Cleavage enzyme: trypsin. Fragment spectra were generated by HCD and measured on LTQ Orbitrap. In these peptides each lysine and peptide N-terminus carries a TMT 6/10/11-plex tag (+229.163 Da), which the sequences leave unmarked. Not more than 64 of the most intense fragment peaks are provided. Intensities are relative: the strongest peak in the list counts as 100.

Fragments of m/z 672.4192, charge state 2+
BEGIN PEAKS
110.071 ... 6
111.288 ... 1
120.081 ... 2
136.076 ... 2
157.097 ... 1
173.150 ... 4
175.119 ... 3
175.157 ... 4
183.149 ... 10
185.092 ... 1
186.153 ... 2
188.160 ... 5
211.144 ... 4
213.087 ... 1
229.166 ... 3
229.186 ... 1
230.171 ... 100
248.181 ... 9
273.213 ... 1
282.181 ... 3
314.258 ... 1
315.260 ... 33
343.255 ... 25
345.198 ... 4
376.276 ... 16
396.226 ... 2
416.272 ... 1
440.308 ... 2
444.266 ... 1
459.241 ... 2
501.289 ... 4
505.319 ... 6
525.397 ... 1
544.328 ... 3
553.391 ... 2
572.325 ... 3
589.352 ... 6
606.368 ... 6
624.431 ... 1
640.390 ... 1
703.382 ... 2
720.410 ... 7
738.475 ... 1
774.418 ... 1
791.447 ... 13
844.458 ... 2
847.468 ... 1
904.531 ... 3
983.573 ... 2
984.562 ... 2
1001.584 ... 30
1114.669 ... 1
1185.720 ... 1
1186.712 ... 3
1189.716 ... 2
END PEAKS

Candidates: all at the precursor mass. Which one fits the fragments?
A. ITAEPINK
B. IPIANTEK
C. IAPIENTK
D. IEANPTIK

Option: B; peptide: IPIANTEK. Matches among the b and y ions: 4 for A, 13 for B, 6 for C and 4 for D.

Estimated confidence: near certain
Peak identities: 183.149 -> internal PI-CO | 211.144 -> internal PI | 230.171 -> intact tag | 282.181 -> internal PIA | 315.260 -> a(1) | 343.255 -> b(1) | 376.276 -> y(1) | 396.226 -> y(5)^2 | 440.308 -> b(2) | 505.319 -> y(2) | 525.397 -> a(3) | 553.391 -> b(3) | 606.368 -> y(3) | 624.431 -> b(4) | 703.382 -> y(4)-NH3 | 720.410 -> y(4) | 738.475 -> b(5) | 774.418 -> y(5)-NH3 | 791.447 -> y(5) | 904.531 -> y(6) | 983.573 -> y(7)-H2O | 984.562 -> y(7)-NH3 | 1001.584 -> y(7)